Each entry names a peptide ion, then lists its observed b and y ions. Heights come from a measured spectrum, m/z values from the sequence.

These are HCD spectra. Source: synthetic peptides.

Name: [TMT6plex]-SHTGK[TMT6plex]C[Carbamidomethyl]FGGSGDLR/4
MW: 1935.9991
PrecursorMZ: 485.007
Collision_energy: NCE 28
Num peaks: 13
175.12 14 y1
288.20 79 y2
323.87 7 b5+++
377.21 21 b6+++
426.23 14 b7+++
445.24 21 b8+++
454.26 21 b2
460.25 7 y4
464.25 14 b9+++
550.61 100 b12+++
604.30 14 y6
661.33 29 y7
691.86 7 y11++

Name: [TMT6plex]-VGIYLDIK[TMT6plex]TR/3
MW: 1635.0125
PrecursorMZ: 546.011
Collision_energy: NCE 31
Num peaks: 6
175.12 11 y1
373.76 100 y4++
654.40 22 y9++
662.41 11 b4
731.46 11 b9++
890.52 44 b6

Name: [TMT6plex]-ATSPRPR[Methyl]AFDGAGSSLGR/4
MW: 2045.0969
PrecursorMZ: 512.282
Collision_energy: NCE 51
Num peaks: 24
175.12 100 y1
232.14 55 y2
301.21 74 b1
337.21 4 b7+++
345.22 45 y3
371.72 22 b5++
402.26 72 b2
420.25 6 b6++
432.26 56 y4
448.25 30 b10+++
467.26 10 b11+++
489.29 64 b3
509.95 5 b13+++
519.29 27 y5
576.31 47 y6
614.36 3 b9++
647.35 9 y7
652.84 5 y13++
671.88 6 b10++
704.37 41 y8
764.42 3 b13++
819.40 4 y9
966.46 3 y10
1037.50 4 y11

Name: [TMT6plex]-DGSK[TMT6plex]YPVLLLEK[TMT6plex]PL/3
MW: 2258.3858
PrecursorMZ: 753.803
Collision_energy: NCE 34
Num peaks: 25
229.15 18 y2
345.20 16 b1
402.22 2 b2
423.76 20 b4++
489.25 2 b3
505.29 70 b5++
553.82 20 b6++
586.41 25 y3
603.35 98 b7++
659.89 100 b8++
715.46 25 y4
716.43 82 b9++
772.98 27 b10++
828.54 27 y5
837.50 25 b11++
846.51 9 b4
941.62 20 y6
958.11 7 y13++
1009.57 7 b5
1016.13 11 b12++
1054.71 16 y7
1205.69 5 b7
1250.83 11 y9
1318.78 5 b8
1431.86 2 b9